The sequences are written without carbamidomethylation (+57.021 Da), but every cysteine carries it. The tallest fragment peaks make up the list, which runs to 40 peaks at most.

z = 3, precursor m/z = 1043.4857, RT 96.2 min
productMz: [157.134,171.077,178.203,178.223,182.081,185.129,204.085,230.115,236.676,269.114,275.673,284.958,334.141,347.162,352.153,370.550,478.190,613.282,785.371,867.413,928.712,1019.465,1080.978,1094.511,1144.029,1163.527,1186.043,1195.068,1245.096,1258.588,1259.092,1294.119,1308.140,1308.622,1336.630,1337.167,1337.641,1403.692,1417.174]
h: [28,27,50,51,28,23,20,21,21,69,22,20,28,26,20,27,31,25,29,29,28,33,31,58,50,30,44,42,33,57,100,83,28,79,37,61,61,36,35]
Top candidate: ALTDMQQMRMELERPGGNEVTQVGSTSY
Confidence: probable, 90%
PTMs: none | Molecular formula: C128H210N38O47S3 | Precursor mass error: -0.6 ppm | Explained intensity: 39% | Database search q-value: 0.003 | Neutral mass: 3127.435 Da | Peptide ends: one end was not made by the enzyme | Order not fixed by the main ion series: A1-L2, T3-R14, P15-E19, T21-Q22, S25-T26
Peak labels: [(157.13, "a2"), (182.08, "y1"), (185.13, "b2"), (269.11, "y2"), (352.15, "y3-H2O"), (613.28, "y6"), (867.41, "b14++"), (1094.51, "b19++"), (1144.03, "b20++"), (1186.04, "b21-NH3++"), (1258.59, "b22++"), (1259.09, "b22++ 13C"), (1308.14, "b23++"), (1336.63, "b24++")]

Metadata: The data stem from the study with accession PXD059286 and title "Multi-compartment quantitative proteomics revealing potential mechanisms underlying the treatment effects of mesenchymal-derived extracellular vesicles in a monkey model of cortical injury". The origin of the sample is Macaca mulatta. High Select depletion of abundant plasma proteins, detergent-cocktail extraction, precipitation and on-pellet trypsin digestion (SEPOD); nano-LC on 65 cm CSH C18 column, 180 min gradient, Orbitrap Fusion Lumos DDA, 240k MS1, HCD MS2 in Orbitrap. Conditions of this sample: material: depleted plasma; health: cortical injury of primary motor cortex; time: 14 days after injury (before second infusion). The sample was digested using trypsin. The fragmentation method was HCD, and the measurements were made on Orbitrap Fusion Lumos.